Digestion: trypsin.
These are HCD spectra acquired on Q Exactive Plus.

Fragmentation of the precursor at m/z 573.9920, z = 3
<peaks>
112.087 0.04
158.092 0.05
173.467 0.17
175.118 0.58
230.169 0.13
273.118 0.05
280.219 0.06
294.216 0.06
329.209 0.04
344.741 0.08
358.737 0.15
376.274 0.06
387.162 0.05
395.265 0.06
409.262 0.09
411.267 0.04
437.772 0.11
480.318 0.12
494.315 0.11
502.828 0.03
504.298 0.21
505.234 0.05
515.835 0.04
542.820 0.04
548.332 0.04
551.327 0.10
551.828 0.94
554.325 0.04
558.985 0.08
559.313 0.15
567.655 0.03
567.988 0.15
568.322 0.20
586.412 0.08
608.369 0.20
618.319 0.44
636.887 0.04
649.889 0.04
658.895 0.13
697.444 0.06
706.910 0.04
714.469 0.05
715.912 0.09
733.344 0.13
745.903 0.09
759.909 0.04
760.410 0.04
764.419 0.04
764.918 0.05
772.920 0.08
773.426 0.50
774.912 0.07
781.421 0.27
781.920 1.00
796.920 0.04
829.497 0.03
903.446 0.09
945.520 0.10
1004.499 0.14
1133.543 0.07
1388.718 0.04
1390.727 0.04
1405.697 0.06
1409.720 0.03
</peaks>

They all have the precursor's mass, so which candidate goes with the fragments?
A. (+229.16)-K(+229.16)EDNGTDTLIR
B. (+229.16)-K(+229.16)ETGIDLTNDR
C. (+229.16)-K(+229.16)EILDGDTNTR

B ((+229.16)-K(+229.16)ETGIDLTNDR). For the b and y ions, the match counts are 6 for A, 17 for B and 6 for C.

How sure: 99%
Assignments: 112.087: Imm-R-NH3; 158.092: y(1)-NH3; 175.118: y(1); 230.169: cleaved tag; 273.118: y(2)-NH3; 294.216: b(1)++; 358.737: b(2)++; 387.162: y(3)-NH3; 409.262: b(3)++; 437.772: b(4)++; 494.315: b(5)++; 505.234: y(4); 542.820: b(6)-H2O++; 551.828: b(6)++; 567.988: parent-H2O+++; 568.322: parent-H2O+++ 13C; 608.369: b(7)++; 618.319: y(5); 649.889: b(8)-H2O++; 658.895: b(8)++; 706.910: b(9)-H2O++; 715.912: b(9)++; 733.344: y(6); 764.419: b(10)-H2O++; 764.918: b(10)-NH3++; 773.426: b(10)++; 903.446: y(8); 1004.499: y(9); 1133.543: y(10)